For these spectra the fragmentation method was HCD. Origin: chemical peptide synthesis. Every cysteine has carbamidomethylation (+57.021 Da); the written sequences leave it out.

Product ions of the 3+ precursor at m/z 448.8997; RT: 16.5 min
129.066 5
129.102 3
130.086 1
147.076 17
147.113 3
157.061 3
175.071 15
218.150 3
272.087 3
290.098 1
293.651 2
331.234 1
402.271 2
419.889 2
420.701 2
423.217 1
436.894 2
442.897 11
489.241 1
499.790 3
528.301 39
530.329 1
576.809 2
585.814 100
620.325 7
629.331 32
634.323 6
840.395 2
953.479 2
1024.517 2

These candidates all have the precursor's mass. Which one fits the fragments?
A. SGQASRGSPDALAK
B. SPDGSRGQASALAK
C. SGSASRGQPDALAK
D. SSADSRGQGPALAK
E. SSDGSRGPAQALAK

E, which is SSDGSRGPAQALAK.

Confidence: 0.99
Ions assigned: y1-H2O = 129.102; y1-NH3 = 130.086; a2 = 147.076; y1 = 147.113; b2-H2O = 157.061; b2 = 175.071; y2 = 218.150; b3-H2O = 272.087; b3 = 290.098; y3 = 331.234; y4 = 402.271; y13³⁺ = 419.889; parent-H2O³⁺ = 442.897; y10²⁺ = 499.790; y11²⁺ = 528.301; y5 = 530.329; y12-H2O²⁺ = 576.809; y12²⁺ = 585.814; y13-H2O²⁺ = 620.325; y13²⁺ = 629.331